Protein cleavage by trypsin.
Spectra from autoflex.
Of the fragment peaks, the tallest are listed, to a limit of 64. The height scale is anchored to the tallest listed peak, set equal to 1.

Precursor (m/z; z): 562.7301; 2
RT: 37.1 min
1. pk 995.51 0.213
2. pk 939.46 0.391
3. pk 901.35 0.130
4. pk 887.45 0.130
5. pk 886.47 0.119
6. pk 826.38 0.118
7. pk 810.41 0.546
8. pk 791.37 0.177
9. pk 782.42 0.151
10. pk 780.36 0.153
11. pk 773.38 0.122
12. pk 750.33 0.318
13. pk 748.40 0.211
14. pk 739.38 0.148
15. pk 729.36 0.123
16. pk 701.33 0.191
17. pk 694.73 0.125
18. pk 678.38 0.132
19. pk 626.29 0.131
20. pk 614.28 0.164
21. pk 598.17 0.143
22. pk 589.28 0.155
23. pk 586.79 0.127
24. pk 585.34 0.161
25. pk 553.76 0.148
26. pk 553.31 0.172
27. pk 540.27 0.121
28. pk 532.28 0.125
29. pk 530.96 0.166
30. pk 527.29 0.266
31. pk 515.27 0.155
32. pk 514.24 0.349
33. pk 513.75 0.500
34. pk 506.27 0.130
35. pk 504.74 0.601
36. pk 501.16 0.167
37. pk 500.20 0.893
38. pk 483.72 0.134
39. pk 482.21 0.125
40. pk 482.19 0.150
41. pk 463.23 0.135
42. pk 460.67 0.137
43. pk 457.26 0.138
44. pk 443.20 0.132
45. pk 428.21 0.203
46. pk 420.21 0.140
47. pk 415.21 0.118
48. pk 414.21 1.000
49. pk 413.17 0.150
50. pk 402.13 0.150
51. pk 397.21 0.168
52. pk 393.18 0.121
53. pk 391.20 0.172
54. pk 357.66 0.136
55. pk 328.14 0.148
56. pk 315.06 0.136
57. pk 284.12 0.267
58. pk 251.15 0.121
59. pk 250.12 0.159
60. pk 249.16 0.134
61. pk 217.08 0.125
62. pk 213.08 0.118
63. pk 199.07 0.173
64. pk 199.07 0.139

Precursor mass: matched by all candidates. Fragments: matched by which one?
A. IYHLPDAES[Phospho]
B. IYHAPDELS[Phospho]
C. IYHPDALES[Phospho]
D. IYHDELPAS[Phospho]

It is A, IYHLPDAES[Phospho]. Matching b and y ions: 7 for A, 3 for B, 5 for C and 2 for D.

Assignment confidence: confident, 98%
Identified fragments: y2-H3PO4 217.08, a2 249.16, y2 315.06, internal LPDA 397.21, internal PDAE 413.17, b3 414.21, internal HLPD 463.23, y5-H3PO4 500.20, p-H3PO4 2+ 513.75, b4 527.29, y5 598.17, b6 739.38, y7-H3PO4 750.33, a7 782.42, b7 810.41, b8 939.46